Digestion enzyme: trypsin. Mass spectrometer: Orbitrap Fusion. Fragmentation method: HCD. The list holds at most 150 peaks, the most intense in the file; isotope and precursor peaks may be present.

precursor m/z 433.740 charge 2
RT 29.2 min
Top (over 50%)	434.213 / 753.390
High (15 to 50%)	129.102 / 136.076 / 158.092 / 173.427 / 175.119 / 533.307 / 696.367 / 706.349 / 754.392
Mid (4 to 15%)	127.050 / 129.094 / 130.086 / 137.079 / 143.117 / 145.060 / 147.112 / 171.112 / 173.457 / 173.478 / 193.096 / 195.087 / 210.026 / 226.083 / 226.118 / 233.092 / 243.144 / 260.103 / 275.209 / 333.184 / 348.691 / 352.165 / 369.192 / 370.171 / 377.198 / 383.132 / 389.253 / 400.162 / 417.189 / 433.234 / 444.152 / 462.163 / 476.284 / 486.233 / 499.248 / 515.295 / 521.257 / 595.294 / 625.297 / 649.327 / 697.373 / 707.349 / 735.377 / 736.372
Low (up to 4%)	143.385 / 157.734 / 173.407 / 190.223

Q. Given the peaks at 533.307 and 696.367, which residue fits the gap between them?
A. The match is tyrosine (Y): gap 163.060, residue mass 163.063.

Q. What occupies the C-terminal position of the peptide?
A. Lysine, K.

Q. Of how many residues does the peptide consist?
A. 8 residues long.

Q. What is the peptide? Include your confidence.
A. IGYGSNKK
Probability correct: 99%

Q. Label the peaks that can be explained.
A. {"147.112": "y1", "275.209": "y2", "389.253": "y3", "476.284": "y4", "533.307": "y5", "696.367": "y6", "348.691": "y6++", "753.390": "y7", "377.198": "y7++", "171.112": "b2", "129.102": "y1-H2O", "130.086": "y1-NH3", "515.295": "y5-H2O", "735.377": "y7-H2O", "143.117": "a2", "127.050": "internal GS-H2O", "145.060": "internal GS", "243.144": "internal NK", "136.076": "Imm-Y", "137.079": "Imm-Y isotope", "697.373": "y6 isotope", "754.392": "y7 isotope"}

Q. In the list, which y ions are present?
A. y1, y2, y3, y4, y5, y6 and y7.

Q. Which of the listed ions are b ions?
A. b2.

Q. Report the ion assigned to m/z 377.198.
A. m/z 377.198 is labelled y7++, which refers to the last 7 residues (GYGSNKK), charge 2+.